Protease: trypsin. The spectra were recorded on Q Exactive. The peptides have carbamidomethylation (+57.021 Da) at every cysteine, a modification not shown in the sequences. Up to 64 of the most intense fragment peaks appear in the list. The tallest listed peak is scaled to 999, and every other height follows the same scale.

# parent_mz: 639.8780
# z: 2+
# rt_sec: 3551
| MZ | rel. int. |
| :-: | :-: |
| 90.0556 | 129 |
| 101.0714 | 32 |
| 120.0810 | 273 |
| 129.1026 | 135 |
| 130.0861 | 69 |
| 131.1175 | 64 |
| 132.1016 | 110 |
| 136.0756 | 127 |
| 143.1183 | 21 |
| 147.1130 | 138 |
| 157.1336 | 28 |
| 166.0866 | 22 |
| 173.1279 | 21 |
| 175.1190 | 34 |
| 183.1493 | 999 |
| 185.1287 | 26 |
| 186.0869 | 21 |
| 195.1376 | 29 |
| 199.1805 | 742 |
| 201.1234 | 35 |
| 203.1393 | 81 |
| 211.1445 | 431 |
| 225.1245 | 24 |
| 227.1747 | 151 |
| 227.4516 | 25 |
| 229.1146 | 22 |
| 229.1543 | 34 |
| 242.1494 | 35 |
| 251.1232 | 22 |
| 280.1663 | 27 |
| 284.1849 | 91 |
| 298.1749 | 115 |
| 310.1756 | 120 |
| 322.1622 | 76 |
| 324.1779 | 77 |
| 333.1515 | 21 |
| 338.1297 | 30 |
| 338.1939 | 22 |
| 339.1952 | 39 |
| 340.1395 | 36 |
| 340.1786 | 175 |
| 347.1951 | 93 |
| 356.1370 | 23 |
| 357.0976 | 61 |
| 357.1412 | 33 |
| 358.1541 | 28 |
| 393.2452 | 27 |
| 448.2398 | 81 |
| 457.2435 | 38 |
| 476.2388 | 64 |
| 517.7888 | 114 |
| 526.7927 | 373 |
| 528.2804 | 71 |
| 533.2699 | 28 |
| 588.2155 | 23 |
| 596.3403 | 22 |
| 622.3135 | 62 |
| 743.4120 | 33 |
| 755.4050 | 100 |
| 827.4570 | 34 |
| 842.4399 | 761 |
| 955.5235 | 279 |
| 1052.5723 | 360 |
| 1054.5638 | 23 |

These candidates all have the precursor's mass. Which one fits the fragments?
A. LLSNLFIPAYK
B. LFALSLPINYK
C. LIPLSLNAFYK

C. The b and y ion matches total 5 for A, 2 for B and 10 for C.

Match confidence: 99%
Peak labels: 120.08 (immonium F) | 129.10 (y1-H2O) | 130.09 (y1-NH3) | 136.08 (immonium Y) | 147.11 (y1) | 173.13 (int(LS-CO)) | 183.15 (int(IP-CO)) | 186.09 (int(NA)) | 199.18 (a2) | 201.12 (int(LS)) | 211.14 (int(IP)) | 227.17 (b2) | 280.17 (int(PLS-H2O)) | 298.17 (int(PLS)) | 310.18 (y2) | 457.24 (y3) | 517.79 (y9-H2O^2+) | 526.79 (y9^2+) | 528.28 (y4) | 596.34 (int(PLSLNA)) | 755.41 (y6) | 842.44 (y7) | 955.52 (y8) | 1052.57 (y9)